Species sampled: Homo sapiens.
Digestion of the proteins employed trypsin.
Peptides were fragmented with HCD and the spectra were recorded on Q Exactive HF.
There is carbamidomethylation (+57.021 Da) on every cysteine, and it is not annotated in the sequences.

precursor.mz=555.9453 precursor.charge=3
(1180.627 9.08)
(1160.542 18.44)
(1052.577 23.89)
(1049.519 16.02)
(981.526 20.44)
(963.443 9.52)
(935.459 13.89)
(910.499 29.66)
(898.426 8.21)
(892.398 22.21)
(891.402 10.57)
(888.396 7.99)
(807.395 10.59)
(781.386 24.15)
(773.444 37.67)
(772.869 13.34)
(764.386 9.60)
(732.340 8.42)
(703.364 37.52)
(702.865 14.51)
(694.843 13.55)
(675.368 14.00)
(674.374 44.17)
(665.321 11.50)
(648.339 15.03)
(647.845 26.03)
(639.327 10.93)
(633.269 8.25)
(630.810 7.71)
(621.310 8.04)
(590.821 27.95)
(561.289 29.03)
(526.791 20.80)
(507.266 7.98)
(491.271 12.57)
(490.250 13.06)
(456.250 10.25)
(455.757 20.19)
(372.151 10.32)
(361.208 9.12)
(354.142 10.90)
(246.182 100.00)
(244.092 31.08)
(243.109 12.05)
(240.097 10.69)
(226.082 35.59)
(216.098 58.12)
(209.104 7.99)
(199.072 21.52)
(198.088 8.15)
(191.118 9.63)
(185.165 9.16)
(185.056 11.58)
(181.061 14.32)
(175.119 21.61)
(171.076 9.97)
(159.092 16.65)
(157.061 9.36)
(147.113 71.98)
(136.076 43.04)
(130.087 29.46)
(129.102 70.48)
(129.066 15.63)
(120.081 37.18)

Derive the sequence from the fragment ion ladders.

For precursor m/z 555.9453 and charge 3+: neutral mass 1664.814 Da.

We read the y series from the C-terminus, starting from water plus a proton (19.018):
y1 147.113: +128.095 = K
y2 246.182: +99.069 = V
y3 361.208: +115.026 = D
y4 490.250: +129.042 = E
y5 561.289: +71.039 = A
y6 674.374: +113.085 = L/I
y7 773.444: +99.070 = V
y8 910.499: +137.055 = H
y9 981.526: +71.027 = A
y10 1052.577: +71.051 = A
y? 1180.627: +128.050 = a gap that may be Q, or A + G (this step gives no order)
Subtracting the last y ion from MH+: 485.19 = residues left unassigned

Here is the b series, read from the N-terminus and starting from a proton (1.007):
b2 244.092: +243.085 = a gap that may be D + Q, or E + N, or G + W (this step gives no order)
b3 372.151: +128.059 = Q

Given the precursor mass, the b ion at 372.151 and the y ion at 1180.627 break bonds that are 114.05 apart: N

Putting the steps together: {243.085}QN{128.050}AAHVLAEDVK. This is not a full sequence. Mass does not tell L from I, so L stands for either.

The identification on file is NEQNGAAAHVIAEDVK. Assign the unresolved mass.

NE weighs 243.086, for the gap of 243.085.
GA weighs 128.059, for the gap of 128.050.
Whole peptide: calculated 1664.812 Da, measured 1664.814.

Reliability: 0.99
Labelled peaks:
| m/z | ion |
|---|---|
| 147.113 | y1 |
| 246.182 | y2 |
| 361.208 | y3 |
| 490.250 | y4 |
| 561.289 | y5 |
| 674.374 | y6 |
| 773.444 | y7 |
| 910.499 | y8 |
| 455.757 | y8++ |
| 981.526 | y9 |
| 491.271 | y9++ |
| 1052.577 | y10 |
| 526.791 | y10++ |
| 1180.627 | y12 |
| 590.821 | y12++ |
| 647.845 | y13++ |
| 244.092 | b2 |
| 372.151 | b3 |
| 129.102 | y1-H2O |
| 130.087 | y1-NH3 |
| 639.327 | y13-NH3++ |
| 702.865 | y14-H2O++ |
| 703.364 | y14-NH3++ |
| 226.082 | b2-H2O |
| 354.142 | b3-H2O |
| 216.098 | a2 |
| 129.066 | internal GA |
| 209.104 | internal AH |
| 243.109 | internal QN |